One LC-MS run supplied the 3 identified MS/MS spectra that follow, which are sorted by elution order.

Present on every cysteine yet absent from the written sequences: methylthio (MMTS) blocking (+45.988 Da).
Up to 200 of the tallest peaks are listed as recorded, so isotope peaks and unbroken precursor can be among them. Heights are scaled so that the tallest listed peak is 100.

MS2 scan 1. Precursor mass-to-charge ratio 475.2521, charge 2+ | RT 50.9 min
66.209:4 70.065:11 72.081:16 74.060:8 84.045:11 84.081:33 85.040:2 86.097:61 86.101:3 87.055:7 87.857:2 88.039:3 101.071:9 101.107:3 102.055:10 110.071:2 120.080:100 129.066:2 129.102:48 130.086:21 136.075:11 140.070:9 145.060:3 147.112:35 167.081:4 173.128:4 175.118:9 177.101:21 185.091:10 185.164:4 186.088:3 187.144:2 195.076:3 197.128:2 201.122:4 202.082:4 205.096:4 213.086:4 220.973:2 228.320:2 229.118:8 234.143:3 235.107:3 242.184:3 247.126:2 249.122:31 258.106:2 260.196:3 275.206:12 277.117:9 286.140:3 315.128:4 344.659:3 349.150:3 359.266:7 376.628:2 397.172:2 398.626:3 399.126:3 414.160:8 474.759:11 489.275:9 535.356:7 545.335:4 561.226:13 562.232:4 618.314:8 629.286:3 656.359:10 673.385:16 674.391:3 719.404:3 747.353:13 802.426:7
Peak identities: imm. V at 72.081 | imm. E-H2O at 84.045 | imm. K-NH3 at 84.081 | imm. L/I at 86.097 | imm. Q at 101.071 | imm. K at 101.107 | imm. E at 102.055 | imm. F at 120.080 | y1-H2O at 129.102 | y1-NH3 at 130.086 | y1 at 147.112 | internal-QG at 186.088 | internal-EV-CO at 201.122 | internal-EV at 229.118 | y2-H2O at 242.184 | a2 at 249.122 | internal-EQ at 258.106 | y2 at 260.196 | b2 at 277.117 | internal-GEV at 286.140 | internal-EQG at 315.128 | y3 at 359.266 | y6-NH3 at 656.359 | y6 at 673.385 | y6 isotope at 674.391 | y7 at 802.426
Candidates, best first:
* FEQGEVIK: 99%
PTMs: none
Matched intensity: 64%

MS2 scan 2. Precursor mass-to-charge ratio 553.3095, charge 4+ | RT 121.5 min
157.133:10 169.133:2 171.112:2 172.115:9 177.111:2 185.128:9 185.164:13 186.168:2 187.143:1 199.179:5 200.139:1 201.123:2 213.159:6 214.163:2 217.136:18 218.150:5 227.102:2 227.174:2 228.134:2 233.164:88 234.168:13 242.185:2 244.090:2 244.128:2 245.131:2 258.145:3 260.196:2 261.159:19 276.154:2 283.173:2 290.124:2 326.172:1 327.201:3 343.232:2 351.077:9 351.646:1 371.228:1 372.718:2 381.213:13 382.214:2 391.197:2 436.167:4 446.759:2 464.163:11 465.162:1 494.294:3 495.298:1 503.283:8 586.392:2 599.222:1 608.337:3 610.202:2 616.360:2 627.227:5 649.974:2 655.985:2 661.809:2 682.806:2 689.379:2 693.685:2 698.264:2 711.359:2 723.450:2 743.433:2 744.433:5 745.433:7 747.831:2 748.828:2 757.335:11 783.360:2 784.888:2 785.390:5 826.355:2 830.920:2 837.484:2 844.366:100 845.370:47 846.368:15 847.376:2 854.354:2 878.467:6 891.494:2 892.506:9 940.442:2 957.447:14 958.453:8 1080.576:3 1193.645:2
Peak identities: a2 at 157.133 | b2 at 185.128 | y3++ at 187.143 | y2-H2O at 242.185 | y2 at 260.196 | b7++ at 371.228 | y5 at 586.392 | y6 at 723.450 | y7 at 837.484 | y9 at 1080.576 | y10 at 1193.645
Candidates, best first:
* LAVLKDTEFIDQNHNVLLK: 90%
PTMs: none
Matched intensity: 6%
Looks chimeric with: FLSCNLYAK, 2+, precursor 552.76. Ions: y2 at 218.150 | b2 at 261.159 | y3 at 381.213 | y4 at 494.294 | y5 at 608.337 | y6 at 757.335 | y7 at 844.366 | y8 at 957.447

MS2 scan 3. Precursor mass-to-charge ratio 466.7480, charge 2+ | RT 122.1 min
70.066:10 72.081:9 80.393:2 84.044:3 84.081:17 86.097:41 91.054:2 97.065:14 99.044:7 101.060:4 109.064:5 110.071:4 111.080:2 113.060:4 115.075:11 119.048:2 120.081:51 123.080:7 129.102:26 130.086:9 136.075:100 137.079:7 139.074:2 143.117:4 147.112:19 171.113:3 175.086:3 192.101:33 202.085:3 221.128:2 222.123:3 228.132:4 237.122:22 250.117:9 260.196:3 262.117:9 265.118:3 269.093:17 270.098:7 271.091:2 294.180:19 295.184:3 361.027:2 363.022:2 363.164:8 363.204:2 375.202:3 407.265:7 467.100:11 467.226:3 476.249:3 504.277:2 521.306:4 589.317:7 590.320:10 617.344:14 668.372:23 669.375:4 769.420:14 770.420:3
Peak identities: imm. K-NH3 at 84.081 | imm. L/I at 86.097 | imm. F at 120.081 | y1-H2O at 129.102 | y1-NH3 at 130.086 | imm. Y at 136.075 | imm. Y isotope at 137.079 | y1 at 147.112 | internal-NI at 228.132 | a2 at 237.122 | internal-FN at 262.117 | b2 at 265.118 | y2 at 294.180 | y2 isotope at 295.184 | internal-TFN at 363.164 | internal-FNI at 375.202 | y3 at 407.265 | internal-TFNI at 476.249 | y4-NH3 at 504.277 | y4 at 521.306 | y5 at 668.372 | y5 isotope at 669.375 | y6 at 769.420 | y6 isotope at 770.420
Candidates, best first:
* YTFNIFK: 99%
PTMs: none
Matched intensity: 64%

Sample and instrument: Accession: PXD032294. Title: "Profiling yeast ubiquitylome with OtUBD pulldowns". Sampled organism(s): Saccharomyces cerevisiae. Experimental condition: material: whole cell lysate, affinity pulldown eluate; medium: YPD; time: mid-exponential phase. Protease for the digest: trypsin. Instrument = Q Exactive.